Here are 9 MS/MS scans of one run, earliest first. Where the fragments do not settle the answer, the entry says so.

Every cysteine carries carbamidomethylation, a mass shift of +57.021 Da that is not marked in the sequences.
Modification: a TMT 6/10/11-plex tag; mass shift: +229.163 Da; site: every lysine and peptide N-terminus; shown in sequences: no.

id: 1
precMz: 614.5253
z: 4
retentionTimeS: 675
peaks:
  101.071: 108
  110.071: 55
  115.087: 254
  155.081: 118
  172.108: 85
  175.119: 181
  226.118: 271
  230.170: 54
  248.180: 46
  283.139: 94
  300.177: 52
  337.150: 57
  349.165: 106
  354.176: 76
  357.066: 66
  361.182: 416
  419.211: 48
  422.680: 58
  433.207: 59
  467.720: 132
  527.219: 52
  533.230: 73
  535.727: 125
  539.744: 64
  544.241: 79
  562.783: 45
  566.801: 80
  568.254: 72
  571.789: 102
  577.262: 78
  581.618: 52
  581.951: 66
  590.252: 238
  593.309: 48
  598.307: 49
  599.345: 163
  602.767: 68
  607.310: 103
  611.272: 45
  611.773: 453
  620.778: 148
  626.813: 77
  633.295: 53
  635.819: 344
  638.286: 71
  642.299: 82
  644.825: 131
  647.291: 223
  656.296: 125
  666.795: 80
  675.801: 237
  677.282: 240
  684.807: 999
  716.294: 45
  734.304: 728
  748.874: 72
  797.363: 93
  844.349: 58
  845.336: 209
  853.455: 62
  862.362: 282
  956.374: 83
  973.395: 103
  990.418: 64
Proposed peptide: GSRS(ph)PASGSGSAGPQQGSGGDGER
ID confidence: likely, 70%
Lower-ranked matches: GS(ph)RSPASGSGSAGPQQGSGGDGER (long shot, 25%)
Measured neutral mass: 2454.072 Da
Matched peaks for the first candidate:
175.119 → y1
361.182 → y3
533.230 → y5
590.252 → y6
677.282 → y7
734.304 → y8
862.362 → y9
990.418 → y10
544.241 → y11 2+
349.165 → b4 2+
433.207 → b6 2+
577.262 → b10 2+
620.778 → b11 2+
656.296 → b12 2+
684.807 → b13 2+
797.363 → b15 2+
716.294 → y8-H2O
844.349 → y9-H2O
845.336 → y9-NH3
422.680 → y9-H2O 2+
973.395 → y10-NH3
535.727 → y11-NH3 2+
599.345 → b4-H3PO4
300.177 → b4-H3PO4 2+
467.720 → b7-H2O 2+
539.744 → b9-H2O 2+
568.254 → b10-H2O 2+
571.789 → b11-H3PO4 2+
611.773 → b11-H2O 2+
607.310 → b12-H3PO4 2+
647.291 → b12-H2O 2+
635.819 → b13-H3PO4 2+
675.801 → b13-H2O 2+
155.081 → int. GP
226.118 → int. PQ
283.139 → int. GPQ
354.176 → int. PQQ
101.071 → imm. Q
230.170 → whole tag

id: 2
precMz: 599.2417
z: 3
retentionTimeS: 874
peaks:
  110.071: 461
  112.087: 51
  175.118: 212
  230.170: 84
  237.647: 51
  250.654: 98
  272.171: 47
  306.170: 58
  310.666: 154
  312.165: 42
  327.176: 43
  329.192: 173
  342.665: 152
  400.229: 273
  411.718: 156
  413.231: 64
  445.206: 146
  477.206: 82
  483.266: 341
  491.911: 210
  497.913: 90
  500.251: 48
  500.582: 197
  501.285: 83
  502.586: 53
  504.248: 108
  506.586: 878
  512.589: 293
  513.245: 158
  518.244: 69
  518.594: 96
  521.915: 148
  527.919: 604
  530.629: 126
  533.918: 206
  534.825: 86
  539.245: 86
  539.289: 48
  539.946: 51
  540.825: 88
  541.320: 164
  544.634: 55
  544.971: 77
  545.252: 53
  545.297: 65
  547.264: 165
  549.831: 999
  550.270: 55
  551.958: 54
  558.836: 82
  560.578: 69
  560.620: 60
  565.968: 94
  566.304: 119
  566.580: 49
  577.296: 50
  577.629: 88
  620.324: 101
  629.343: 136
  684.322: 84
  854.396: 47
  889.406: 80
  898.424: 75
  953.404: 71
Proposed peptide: TTS(ph)QSS(ph)MHM(ox)APGR
ID confidence: long shot, 30%
Lower-ranked matches: T(ph)TSQSS(ph)MHM(ox)APGR (long shot, 15%); TTS(ph)QS(ph)SMHM(ox)APGR (long shot, 15%); TTSQS(ph)S(ph)MHM(ox)APGR (long shot, 10%)
Measured neutral mass: 1794.703 Da
Matched peaks for the first candidate:
175.118 → y1
329.192 → y3
400.229 → y4
547.264 → y5
684.322 → y6
342.665 → y6 2+
312.165 → y3-NH3
483.266 → y5-CH4SO
620.324 → y6-CH4SO
310.666 → y6-CH4SO 2+
501.285 → b3-H3PO4
629.343 → b4-H3PO4
566.580 → p-H3PO4 3+
110.071 → imm. H
112.087 → imm. R-NH3
230.170 → whole tag

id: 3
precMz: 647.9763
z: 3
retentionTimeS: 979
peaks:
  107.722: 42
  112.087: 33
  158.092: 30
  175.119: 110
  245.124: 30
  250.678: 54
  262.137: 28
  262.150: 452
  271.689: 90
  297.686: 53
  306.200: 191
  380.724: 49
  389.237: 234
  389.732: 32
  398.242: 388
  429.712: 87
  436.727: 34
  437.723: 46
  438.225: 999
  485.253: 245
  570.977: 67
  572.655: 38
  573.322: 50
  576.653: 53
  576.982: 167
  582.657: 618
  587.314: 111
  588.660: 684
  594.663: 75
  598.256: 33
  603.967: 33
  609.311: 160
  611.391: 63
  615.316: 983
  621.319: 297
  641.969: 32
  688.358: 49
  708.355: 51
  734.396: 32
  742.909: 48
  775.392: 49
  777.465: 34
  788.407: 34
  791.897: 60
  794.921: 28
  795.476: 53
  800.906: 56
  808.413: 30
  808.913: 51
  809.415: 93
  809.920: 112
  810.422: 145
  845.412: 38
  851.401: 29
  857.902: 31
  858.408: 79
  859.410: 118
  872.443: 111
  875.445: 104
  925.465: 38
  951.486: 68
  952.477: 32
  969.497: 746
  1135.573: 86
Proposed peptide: RRS(ph)PS(ph)PPSTPVESR
ID confidence: near certain, 99%
Calculated mass: 1940.9073 Da
Measured neutral mass: 1940.907 Da
Matched peaks:
175.119 → y1
262.150 → y2
587.314 → y5
688.358 → y6
775.392 → y7
872.443 → y8
436.727 → y8 2+
969.497 → y9
485.253 → y9 2+
271.689 → b2 2+
158.092 → y1-NH3
245.124 → y2-NH3
951.486 → y9-H2O
952.477 → y9-NH3
1135.573 → y11-H3PO4
611.391 → b3-H3PO4
306.200 → b3-H3PO4 2+
788.407 → b4-H2O
875.445 → b5-H3PO4
438.225 → b5-H3PO4 2+
791.897 → b12-H3PO4 2+
615.316 → p-H3PO4 3+
641.969 → p-H2O 3+
112.087 → imm. R-NH3

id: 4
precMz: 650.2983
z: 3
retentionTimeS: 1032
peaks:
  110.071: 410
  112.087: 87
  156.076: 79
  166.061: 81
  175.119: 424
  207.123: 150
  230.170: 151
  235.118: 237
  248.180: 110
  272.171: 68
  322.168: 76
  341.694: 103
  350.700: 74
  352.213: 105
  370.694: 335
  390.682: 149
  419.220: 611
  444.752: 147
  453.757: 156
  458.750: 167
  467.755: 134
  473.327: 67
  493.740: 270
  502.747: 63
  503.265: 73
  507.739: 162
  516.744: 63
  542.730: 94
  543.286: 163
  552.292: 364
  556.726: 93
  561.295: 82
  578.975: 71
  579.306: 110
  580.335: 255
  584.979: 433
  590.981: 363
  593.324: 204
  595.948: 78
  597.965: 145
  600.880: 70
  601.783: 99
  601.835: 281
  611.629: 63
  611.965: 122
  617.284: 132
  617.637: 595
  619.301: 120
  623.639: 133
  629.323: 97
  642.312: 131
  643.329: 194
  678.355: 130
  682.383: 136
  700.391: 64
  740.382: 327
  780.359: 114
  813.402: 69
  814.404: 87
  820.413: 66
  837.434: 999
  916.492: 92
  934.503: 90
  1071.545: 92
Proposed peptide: RS(ph)SAS(ph)PHPPPFSHR
ID confidence: toss-up, 55%
Lower-ranked matches: RSS(ph)AS(ph)PHPPPFSHR (long shot, 25%); RS(ph)S(ph)ASPHPPPFSHR (long shot, 10%)
Measured neutral mass: 1947.873 Da
Matched peaks for the first candidate:
175.119 → y1
643.329 → y5
322.168 → y5 2+
740.382 → y6
370.694 → y6 2+
837.434 → y7
419.220 → y7 2+
1071.545 → y9
556.726 → b7 2+
820.413 → y7-NH3
780.359 → b5-H3PO4
390.682 → b5-H3PO4 2+
507.739 → b7-H3PO4 2+
617.637 → p-H3PO4 3+
207.123 → int. PH-CO
235.118 → int. PH
110.071 → imm. H
112.087 → imm. R-NH3
230.170 → whole tag

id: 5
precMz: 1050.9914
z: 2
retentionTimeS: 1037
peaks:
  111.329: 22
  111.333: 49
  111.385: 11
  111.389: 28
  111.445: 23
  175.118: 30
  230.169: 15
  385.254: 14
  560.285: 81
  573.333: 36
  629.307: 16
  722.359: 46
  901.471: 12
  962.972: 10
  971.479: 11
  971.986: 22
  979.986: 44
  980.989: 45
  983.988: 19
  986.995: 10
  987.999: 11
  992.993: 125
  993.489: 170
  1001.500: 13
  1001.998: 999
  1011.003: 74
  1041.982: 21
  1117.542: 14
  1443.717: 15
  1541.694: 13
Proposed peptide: SQDS(ph)TRSEQAESTPLR
ID confidence: likely, 70%
Lower-ranked matches: SQDST(ph)RSEQAESTPLR (long shot, 15%)
Measured neutral mass: 2099.968 Da
Matched peaks for the first candidate:
175.118 → y1
385.254 → y3
573.333 → y5
901.471 → y8
1117.542 → y10
1541.694 → y13
560.285 → b3
1443.717 → y13-H3PO4
722.359 → y13-H3PO4 2+
629.307 → b4-H3PO4
1001.998 → p-H3PO4 2+
1041.982 → p-H2O 2+
230.169 → whole tag

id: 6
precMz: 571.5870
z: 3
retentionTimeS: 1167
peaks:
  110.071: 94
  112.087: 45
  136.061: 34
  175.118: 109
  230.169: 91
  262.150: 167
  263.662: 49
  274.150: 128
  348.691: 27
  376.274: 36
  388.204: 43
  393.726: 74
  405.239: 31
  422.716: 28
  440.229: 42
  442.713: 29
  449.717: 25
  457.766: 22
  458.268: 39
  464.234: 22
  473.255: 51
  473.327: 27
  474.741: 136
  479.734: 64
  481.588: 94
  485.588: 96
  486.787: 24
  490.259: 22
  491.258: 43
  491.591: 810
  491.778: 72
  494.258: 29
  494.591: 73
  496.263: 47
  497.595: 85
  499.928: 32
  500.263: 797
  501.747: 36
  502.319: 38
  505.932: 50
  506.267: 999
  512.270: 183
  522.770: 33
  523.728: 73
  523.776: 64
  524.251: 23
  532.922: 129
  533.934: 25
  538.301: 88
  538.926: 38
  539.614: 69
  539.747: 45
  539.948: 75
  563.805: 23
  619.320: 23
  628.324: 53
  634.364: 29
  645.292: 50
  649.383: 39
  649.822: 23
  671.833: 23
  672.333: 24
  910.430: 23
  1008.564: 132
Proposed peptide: S(ph)SSVTS(ph)IDRESR
ID confidence: long shot, 25%
Lower-ranked matches: SSS(ph)VTS(ph)IDRESR (long shot, 25%); SS(ph)SVTS(ph)IDRESR (long shot, 20%); SSSVT(ph)S(ph)IDRESR (long shot, 10%)
Measured neutral mass: 1711.739 Da
Matched peaks for the first candidate:
175.118 → y1
262.150 → y2
274.150 → y4 2+
388.204 → y6 2+
645.292 → y5-NH3
422.716 → y7-H3PO4 2+
522.770 → y9-H3PO4 2+
473.255 → b3-H3PO4
538.926 → p-H3PO4 3+
112.087 → imm. R-NH3
230.169 → whole tag

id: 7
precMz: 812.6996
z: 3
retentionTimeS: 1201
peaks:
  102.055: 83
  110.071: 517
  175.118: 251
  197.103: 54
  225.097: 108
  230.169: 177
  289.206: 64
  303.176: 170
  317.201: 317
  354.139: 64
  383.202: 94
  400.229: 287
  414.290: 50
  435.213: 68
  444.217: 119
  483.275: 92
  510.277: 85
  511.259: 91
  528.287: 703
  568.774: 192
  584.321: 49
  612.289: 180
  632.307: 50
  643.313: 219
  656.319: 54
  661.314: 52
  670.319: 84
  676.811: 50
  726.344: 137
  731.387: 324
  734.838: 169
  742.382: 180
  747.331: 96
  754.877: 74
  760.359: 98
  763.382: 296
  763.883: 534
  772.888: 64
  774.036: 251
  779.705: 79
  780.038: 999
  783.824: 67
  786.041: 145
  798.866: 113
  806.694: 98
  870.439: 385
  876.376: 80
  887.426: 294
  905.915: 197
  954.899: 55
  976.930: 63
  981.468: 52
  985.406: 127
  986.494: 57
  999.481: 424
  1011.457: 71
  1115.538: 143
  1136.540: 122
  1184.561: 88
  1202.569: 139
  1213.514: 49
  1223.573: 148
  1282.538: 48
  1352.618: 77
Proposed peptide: SPS(ph)TTSDVESHEQVDQPQR
ID confidence: toss-up, 55%
Lower-ranked matches: SPSTTS(ph)DVESHEQVDQPQR (long shot, 15%); SPST(ph)TSDVESHEQVDQPQR (long shot, 15%); SPSTT(ph)SDVESHEQVDQPQR (long shot, 10%)
Measured neutral mass: 2435.077 Da
Matched peaks for the first candidate:
175.118 → y1
303.176 → y2
400.229 → y3
528.287 → y4
643.313 → y5
742.382 → y6
870.439 → y7
999.481 → y8
1136.540 → y9
568.774 → y9 2+
1223.573 → y10
612.289 → y10 2+
1352.618 → y11
676.811 → y11 2+
726.344 → y12 2+
317.201 → b1
985.406 → b7
1213.514 → b9
783.824 → b12 2+
954.899 → b15 2+
383.202 → y3-NH3
510.277 → y4-H2O
511.259 → y4-NH3
981.468 → y8-H2O
1011.457 → y18-H3PO4 2+
483.275 → b3-H3PO4
584.321 → b4-H3PO4
887.426 → b7-H3PO4
986.494 → b8-H3PO4
1115.538 → b9-H3PO4
1202.569 → b10-H3PO4
1282.538 → b10-H2O
670.319 → b11-H3PO4 2+
734.838 → b12-H3PO4 2+
798.866 → b13-H3PO4 2+
905.915 → b15-H3PO4 2+
289.206 → a1
780.038 → p-H3PO4 3+
806.694 → p-H2O 3+
197.103 → int. SH-CO
225.097 → int. SH
354.139 → int. ESH
102.055 → imm. E
110.071 → imm. H
230.169 → whole tag

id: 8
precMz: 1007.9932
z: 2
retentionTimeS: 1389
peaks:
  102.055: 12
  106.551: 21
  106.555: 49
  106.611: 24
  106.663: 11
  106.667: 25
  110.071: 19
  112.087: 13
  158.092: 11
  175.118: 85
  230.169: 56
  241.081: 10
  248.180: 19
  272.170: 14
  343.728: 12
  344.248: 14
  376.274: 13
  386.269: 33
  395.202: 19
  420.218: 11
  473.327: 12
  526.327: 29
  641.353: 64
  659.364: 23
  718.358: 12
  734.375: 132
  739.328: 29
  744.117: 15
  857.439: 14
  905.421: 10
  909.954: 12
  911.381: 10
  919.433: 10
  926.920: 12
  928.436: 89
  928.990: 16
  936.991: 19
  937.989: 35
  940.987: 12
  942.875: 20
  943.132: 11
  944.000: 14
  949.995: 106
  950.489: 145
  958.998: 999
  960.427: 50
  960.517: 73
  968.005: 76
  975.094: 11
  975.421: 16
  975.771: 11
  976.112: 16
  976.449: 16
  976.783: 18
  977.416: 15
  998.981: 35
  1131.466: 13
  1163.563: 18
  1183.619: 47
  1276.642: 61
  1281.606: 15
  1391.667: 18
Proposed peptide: RAS(ph)DLGGTVDTGSAGSVR
ID confidence: very likely, 90%
Calculated mass: 2013.9684 Da
Measured neutral mass: 2013.972 Da
Matched peaks:
175.118 → y1
734.375 → y8
1163.563 → y13
1276.642 → y14
1391.667 → y15
386.269 → b1
739.328 → b4
1281.606 → b10
158.092 → y1-NH3
526.327 → b3-H3PO4
641.353 → b4-H3PO4
1183.619 → b10-H3PO4
958.998 → p-H3PO4 2+
998.981 → p-H2O 2+
112.087 → imm. R-NH3
230.169 → whole tag

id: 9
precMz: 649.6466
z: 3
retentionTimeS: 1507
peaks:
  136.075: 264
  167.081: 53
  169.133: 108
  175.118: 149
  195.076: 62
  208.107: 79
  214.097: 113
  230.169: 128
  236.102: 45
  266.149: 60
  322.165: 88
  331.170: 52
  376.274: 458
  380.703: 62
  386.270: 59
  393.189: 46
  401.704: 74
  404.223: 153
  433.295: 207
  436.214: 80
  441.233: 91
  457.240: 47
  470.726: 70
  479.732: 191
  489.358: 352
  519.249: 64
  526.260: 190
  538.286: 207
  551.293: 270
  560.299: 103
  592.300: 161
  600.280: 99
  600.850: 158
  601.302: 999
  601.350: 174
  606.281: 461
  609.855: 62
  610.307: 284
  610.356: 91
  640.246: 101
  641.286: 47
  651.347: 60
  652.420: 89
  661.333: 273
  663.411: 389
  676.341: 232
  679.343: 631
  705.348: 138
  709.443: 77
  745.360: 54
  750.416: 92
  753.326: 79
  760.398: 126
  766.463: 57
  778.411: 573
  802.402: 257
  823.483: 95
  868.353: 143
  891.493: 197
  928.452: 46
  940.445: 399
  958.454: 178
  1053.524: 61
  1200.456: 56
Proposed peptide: SSTSSVISS(ph)PVSDQTR
ID confidence: near certain, 98%
Calculated mass: 1945.9197 Da
Measured neutral mass: 1945.918 Da
Matched peaks:
175.118 → y1
404.223 → y3
519.249 → y4
606.281 → y5
705.348 → y6
802.402 → y7
401.704 → y7 2+
679.343 → b5
778.411 → b6
891.493 → b7
393.189 → y7-NH3 2+
436.214 → y8-H3PO4 2+
958.454 → y9-H3PO4
479.732 → y9-H3PO4 2+
661.333 → b5-H2O
760.398 → b6-H2O
651.347 → a5
750.416 → a6
230.169 → whole tag

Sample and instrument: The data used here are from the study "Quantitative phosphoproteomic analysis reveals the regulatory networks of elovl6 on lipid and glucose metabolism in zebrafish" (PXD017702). Species: Danio rerio. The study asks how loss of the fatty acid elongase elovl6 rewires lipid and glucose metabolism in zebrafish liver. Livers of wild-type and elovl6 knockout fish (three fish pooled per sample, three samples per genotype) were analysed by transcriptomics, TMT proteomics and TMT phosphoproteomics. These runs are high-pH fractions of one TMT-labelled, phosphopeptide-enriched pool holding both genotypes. Sample conditions: material: liver; extract: IMAC phosphopeptide enrichment; tmt mix: wild type and elovl6 knockout livers. Protease used: trypsin. Instrument and fragmentation method: Q Exactive Plus, HCD.